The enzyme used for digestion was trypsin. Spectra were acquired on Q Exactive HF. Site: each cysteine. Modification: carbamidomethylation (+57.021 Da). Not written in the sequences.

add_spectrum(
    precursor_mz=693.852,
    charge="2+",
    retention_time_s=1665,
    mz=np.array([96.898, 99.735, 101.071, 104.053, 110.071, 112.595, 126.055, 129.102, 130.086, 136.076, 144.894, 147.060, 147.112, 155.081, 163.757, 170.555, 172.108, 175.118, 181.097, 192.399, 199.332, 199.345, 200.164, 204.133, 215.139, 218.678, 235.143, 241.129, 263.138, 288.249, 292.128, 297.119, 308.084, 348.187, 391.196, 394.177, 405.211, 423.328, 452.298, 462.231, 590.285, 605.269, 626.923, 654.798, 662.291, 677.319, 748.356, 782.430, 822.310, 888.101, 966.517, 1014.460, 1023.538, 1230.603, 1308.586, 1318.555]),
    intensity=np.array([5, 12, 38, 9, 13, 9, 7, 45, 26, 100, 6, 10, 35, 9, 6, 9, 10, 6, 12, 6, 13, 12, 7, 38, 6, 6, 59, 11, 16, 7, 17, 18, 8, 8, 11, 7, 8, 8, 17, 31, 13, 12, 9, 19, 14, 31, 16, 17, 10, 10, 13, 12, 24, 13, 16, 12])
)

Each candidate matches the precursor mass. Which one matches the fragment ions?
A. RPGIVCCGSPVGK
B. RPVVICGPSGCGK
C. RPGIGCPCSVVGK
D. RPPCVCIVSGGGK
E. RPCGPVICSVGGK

Answer: B
b and y ions with a match: 3 for A, 9 for B, 3 for C, 4 for D and 3 for E.

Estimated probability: 0.99
Peak annotations: 147.11 is y1; 204.13 is y2; 605.27 is y6; 662.29 is y7; 1230.60 is y12; 452.30 is b4; 782.43 is b7; 966.52 is b9; 1023.54 is b10; 129.10 is y1-H2O; 130.09 is y1-NH3
Apparently also in the isolation window: VYQAGGMPGGM[+15.9949]HEASGAGGGSGK, 3+, precursor 693.64. Ions: 263.14 is b2; 348.19 is y4; 391.20 is b3; 462.23 is b4; 590.29 is y8; 677.32 is y9; 748.36 is y10; 1014.46 is y12